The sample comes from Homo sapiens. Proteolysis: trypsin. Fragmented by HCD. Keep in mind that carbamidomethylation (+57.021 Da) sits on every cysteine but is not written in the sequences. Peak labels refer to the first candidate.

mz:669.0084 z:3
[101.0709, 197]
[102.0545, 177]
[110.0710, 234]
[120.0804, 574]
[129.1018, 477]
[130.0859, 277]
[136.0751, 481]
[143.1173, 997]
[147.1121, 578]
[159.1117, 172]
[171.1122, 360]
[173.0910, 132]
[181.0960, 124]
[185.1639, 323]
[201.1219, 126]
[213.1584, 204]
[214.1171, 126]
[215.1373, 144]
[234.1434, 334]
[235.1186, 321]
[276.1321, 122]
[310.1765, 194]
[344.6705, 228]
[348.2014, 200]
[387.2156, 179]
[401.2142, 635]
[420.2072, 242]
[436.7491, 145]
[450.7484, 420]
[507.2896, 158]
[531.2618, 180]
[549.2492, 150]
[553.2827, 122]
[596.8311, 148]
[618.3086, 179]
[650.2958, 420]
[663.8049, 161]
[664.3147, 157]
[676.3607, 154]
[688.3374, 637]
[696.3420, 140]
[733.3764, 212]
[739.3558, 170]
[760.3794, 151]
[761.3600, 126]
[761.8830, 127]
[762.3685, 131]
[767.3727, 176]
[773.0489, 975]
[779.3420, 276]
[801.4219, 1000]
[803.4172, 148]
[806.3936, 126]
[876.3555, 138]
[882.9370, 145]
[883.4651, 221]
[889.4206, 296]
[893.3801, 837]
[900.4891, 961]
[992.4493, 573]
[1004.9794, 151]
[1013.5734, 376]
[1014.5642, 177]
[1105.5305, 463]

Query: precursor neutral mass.
Applying (m/z − 1.00728) × 3 yields 2004.003 Da.

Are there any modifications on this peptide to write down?
No, none to report.

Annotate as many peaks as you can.
147.1121  y1
234.1434  y2
420.2072  y4
549.2492  y5
650.2958  y6
779.3420  y7
893.3801  y8
992.4493  y9
1105.5305  y10
235.1186  b2
348.2014  b3
688.3374  b6
344.6705  b6++
801.4219  b7
401.2142  b7++
900.4891  b8
450.7484  b8++
1013.5734  b9
507.2896  b9++
129.1018  y1-H2O
130.0859  y1-NH3
876.3555  y8-NH3
883.4651  b8-NH3
185.1639  internal-LV-CO
213.1584  internal-LV
214.1171  internal-VN
101.0709  Imm-Q
102.0545  Imm-E
110.0710  Imm-H

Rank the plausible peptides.
- PHLPDQLVIVNETEADSK (0.99)

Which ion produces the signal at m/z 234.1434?
m/z 234.1434: y2, the last 2 residues (SK), charge 1+.

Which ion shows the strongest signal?
You are looking at b7 at m/z 801.4219, which corresponds to the first 7 residues (PHLPDQL), charge 1+.

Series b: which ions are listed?
b2, b3, b6, b7, b8 and b9.